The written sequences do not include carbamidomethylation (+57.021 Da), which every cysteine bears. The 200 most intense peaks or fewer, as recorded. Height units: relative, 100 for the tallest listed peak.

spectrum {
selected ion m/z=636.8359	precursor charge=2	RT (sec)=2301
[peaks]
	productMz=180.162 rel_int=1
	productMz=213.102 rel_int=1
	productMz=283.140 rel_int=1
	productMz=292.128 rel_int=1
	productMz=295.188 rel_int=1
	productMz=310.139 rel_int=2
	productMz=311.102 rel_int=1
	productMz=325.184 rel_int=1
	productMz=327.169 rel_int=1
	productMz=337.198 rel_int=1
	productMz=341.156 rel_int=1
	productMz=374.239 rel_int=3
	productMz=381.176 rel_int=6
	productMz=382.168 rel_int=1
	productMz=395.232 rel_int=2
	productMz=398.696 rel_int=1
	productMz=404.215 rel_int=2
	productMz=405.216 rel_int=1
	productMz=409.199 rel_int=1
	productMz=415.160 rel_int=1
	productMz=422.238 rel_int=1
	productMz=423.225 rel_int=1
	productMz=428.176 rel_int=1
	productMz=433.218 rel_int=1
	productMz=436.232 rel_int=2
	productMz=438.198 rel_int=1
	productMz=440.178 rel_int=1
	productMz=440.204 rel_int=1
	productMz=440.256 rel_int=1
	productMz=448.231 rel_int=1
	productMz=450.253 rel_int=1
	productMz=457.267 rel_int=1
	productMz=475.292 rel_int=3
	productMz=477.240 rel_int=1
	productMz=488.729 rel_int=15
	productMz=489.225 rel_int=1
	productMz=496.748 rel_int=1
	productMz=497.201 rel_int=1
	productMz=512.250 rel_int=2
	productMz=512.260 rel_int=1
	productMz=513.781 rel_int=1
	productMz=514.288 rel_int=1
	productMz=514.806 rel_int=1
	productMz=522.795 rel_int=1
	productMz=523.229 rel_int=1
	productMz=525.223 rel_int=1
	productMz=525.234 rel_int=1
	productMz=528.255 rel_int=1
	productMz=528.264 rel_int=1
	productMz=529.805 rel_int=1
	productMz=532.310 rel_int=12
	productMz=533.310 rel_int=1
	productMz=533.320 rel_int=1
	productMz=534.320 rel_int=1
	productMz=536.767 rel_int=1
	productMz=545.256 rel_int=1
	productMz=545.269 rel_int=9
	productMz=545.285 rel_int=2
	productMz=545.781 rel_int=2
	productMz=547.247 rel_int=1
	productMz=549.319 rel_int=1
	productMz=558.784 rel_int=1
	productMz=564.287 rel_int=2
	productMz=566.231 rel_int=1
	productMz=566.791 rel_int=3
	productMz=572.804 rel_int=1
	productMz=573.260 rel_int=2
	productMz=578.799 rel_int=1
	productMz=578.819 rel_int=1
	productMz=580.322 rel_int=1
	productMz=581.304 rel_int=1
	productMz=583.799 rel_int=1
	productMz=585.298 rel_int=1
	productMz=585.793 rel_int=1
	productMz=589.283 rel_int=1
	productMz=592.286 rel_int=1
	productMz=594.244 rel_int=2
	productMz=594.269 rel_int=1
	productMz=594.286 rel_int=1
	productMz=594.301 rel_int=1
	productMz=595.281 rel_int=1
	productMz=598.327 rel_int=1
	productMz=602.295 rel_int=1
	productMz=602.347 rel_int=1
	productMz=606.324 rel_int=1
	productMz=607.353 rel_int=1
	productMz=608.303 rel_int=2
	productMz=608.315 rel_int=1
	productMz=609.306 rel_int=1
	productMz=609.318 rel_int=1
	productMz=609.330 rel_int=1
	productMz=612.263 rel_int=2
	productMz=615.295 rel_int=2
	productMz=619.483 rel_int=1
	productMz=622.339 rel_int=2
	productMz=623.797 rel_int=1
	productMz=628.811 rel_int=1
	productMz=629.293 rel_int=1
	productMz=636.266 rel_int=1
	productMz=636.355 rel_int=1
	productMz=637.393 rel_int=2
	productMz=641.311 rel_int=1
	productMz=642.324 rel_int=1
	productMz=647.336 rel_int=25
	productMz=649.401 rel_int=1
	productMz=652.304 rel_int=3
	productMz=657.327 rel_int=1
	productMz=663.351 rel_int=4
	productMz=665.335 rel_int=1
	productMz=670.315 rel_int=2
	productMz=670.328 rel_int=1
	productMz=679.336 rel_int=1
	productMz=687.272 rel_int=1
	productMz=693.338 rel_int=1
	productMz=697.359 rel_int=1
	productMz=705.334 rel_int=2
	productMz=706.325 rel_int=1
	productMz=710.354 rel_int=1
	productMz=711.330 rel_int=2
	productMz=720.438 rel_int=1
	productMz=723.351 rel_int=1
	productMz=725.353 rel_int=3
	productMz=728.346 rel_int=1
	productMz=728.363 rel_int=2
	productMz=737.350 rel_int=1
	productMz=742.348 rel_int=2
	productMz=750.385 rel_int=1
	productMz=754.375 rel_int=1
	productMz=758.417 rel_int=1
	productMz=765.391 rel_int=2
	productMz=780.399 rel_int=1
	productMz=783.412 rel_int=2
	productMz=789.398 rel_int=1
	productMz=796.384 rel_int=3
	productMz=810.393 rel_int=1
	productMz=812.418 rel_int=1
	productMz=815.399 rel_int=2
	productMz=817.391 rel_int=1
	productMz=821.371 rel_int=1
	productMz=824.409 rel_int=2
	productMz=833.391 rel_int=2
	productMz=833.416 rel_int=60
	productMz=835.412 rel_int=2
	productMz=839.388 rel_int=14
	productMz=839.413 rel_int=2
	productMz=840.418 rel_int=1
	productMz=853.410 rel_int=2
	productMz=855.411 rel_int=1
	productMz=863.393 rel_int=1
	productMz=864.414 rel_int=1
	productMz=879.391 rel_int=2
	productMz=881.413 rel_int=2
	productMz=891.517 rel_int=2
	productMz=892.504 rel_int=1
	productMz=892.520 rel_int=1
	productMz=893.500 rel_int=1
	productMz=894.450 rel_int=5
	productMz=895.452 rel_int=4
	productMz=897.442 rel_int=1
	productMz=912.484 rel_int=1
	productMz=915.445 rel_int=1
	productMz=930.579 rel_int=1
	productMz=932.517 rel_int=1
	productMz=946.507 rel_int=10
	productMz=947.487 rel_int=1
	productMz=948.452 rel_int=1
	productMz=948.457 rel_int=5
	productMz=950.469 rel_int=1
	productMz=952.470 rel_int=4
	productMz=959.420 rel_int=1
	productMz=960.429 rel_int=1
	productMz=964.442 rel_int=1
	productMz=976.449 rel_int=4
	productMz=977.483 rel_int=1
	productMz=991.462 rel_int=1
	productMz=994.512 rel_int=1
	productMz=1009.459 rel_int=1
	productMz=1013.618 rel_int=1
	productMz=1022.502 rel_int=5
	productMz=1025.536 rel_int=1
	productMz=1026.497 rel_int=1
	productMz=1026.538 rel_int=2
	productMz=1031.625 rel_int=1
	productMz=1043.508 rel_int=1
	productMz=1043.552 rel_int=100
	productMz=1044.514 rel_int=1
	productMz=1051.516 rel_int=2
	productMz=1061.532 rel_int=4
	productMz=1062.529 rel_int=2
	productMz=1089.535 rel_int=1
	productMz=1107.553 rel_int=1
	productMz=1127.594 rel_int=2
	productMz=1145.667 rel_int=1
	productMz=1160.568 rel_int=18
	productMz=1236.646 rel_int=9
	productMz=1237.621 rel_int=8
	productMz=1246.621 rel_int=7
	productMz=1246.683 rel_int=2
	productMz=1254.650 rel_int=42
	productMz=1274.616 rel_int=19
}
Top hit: QTPIWDGTLGGK - 99%
Modified residues: none; Monoisotopic mass: 1271.6510 Da; Mass error: +4.9 ppm; Intensity explained: 39%; Bond coverage: 8 of 11; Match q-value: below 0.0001; Neutral mass: 1271.657 Da
Ion assignments:
310.139,b3-NH3
327.169,b3
374.239,y4
422.238,b4-H2O
423.225,b4-NH3
440.256,b4
475.292,y5
512.250,internal PIWD
532.310,y6
533.310,y6 isotope
564.287,y11-NH3++
572.804,y11++
608.315,b5-H2O
647.336,y7
723.351,b6-H2O
815.399,y8-H2O
833.416,y8
881.413,b8-H2O
946.507,y9
1025.536,y10-H2O
1043.552,y10
1051.516,b10-H2O

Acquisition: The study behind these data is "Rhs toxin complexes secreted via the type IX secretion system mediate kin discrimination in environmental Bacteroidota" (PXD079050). Derived from Chryseobacterium nematophagum. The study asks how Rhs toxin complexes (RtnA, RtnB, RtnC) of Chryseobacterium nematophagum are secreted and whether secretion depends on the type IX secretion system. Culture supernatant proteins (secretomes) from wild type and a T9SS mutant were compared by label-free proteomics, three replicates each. Digestion was done with trypsin. Source instrument: timsTOF HT.